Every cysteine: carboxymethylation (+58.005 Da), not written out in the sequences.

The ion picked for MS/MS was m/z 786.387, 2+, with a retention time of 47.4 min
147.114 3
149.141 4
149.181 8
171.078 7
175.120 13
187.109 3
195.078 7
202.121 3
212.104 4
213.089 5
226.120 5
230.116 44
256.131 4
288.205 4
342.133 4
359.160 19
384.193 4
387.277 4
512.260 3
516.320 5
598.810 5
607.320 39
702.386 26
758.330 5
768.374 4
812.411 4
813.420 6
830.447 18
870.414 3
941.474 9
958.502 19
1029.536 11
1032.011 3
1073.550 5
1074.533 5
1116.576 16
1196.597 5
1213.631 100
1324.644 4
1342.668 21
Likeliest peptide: TQEPSAQQGEEVLR (confidence 99%)
Monoisotopic mass: 1570.7587 Da
Bonds covered: 11 of 13
Residues whose order the peaks leave open: T1-Q2, G9-E10
Peak assignments:
147.114 3 unassigned
149.141 4 unassigned
149.181 8 unassigned
171.078 7 unassigned
175.120 13 y1
187.109 3 unassigned
195.078 7 unassigned
202.121 3 a2
212.104 4 b2-H2O
213.089 5 b2-NH3
226.120 5 unassigned
230.116 44 b2
256.131 4 internal PSA
288.205 4 y2
342.133 4 b3-NH3
359.160 19 b3
384.193 4 internal PSAQ
387.277 4 y3
512.260 3 unassigned
516.320 5 y4
598.810 5 y11-NH3++
607.320 39 y11++
702.386 26 y6
758.330 5 unassigned
768.374 4 unassigned
812.411 4 unassigned
813.420 6 y7-NH3
830.447 18 y7
870.414 3 b8
941.474 9 y8-NH3
958.502 19 y8
1029.536 11 y9
1032.011 3 unassigned
1073.550 5 unassigned
1074.533 5 unassigned
1116.576 16 y10
1196.597 5 y11-NH3
1213.631 100 y11
1324.644 4 y12-H2O
1342.668 21 y12

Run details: The biological material was derived from Sus scrofa. Recorded for this sample: material: small intestinal submucosa; treatment: decellularized (commercial). The enzyme used for digestion was trypsin. What were the spectra measured on? Orbitrap Fusion.